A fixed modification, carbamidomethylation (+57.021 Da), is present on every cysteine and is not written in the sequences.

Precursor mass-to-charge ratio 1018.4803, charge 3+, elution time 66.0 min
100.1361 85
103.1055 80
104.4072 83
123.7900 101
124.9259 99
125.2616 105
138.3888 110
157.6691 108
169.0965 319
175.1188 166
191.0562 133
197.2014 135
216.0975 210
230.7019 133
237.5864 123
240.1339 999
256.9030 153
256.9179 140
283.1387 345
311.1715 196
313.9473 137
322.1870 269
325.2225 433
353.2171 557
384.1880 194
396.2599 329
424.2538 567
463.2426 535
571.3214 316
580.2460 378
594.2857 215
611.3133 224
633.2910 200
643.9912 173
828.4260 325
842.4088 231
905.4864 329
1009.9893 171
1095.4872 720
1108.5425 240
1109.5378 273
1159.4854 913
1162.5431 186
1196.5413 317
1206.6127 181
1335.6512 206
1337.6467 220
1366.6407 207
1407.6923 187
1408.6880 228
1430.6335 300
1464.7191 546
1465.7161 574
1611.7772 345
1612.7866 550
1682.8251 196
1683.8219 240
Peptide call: TNPANIEGNAETAQVLGLTPWM[Oxidation]DYEFR
Assignment confidence: 0.90
Modified residues: oxidation on M22
Chemical formula: C134H201N35O45S
Calculated monoisotopic mass: 3052.4237 Da
Mass error: -1.5 ppm
Organism: Homo sapiens
Observed mass: 3052.419 Da
Residues the ladder does not order: T1-N2, P3-A4, N5-I6, E7-L16, G17-T19, P20-E25
Peak identities: {"y8": 1159.4854, "y8-CH4SO": 1095.4872, "y8 2+": 580.2460, "y9-CH4SO": 1196.5413, "y11": 1430.6335, "y2": 322.1870, "b6": 611.3133, "b6-NH3": 594.2857, "b2": 216.0975, "y11-CH4SO": 1366.6407, "b4": 384.1880, "y1": 175.1188}

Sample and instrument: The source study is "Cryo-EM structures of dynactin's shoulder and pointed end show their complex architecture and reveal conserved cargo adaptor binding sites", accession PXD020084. Species sampled: Homo sapiens. Experimental condition: run type: fraction series; material: purified dynactin complex from brain; treatment: BS3 crosslinking; dose: 1.5 mM BS3; time: 2 hours crosslinking at 4 °C; extract: peptide size exclusion crosslink enrichment; fraction: SEC fraction 10. Peptides were generated by digestion with trypsin. Instrument used: Orbitrap Fusion Lumos.